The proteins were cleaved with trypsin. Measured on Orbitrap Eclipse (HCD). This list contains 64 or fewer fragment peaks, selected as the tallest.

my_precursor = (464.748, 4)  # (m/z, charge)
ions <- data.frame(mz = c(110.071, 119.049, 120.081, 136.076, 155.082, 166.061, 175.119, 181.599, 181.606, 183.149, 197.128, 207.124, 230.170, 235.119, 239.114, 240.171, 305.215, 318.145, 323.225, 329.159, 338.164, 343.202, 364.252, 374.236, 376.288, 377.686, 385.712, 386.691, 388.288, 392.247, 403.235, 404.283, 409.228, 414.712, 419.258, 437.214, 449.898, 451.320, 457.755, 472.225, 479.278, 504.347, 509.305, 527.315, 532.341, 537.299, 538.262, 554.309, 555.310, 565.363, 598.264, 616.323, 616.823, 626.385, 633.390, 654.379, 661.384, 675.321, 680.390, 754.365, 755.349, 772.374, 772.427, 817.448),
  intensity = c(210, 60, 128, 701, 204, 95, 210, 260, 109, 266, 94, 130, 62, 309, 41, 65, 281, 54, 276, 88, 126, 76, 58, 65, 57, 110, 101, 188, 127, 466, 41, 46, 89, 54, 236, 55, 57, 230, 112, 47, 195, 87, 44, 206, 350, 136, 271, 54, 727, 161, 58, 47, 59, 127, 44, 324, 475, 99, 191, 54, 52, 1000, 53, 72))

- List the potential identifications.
  [+304.2071]-SYVYGPIPHTFDR (high)

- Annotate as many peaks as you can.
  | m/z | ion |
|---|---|
| 110.07 | imm H |
| 120.08 | imm F |
| 136.08 | imm Y |
| 155.08 | internal GP |
| 175.12 | y1 |
| 207.12 | internal PH-CO |
| 235.12 | internal PH |
| 239.11 | internal HT |
| 305.22 | whole tag |
| 318.15 | internal YGP |
| 329.16 | y5-H2O^2+ |
| 338.16 | y5^2+ |
| 364.25 | a1 |
| 377.69 | y6-H2O^2+ |
| 386.69 | y6^2+ |
| 392.25 | b1 |
| 437.21 | y3 |
| 527.32 | a2 |
| 537.30 | b2-H2O |
| 538.26 | y4 |
| 555.31 | b2 |
| 598.26 | internal PHTFD |
| 626.39 | a3 |
| 654.38 | b3 |
| 675.32 | y5 |
| 754.37 | y6-H2O |
| 755.35 | y6-NH3 |
| 772.37 | y6 |
| 817.45 | b4 |

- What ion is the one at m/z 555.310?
  At m/z 555.310 the ion is b2, which denotes the first 2 residues (SY), charge 1+.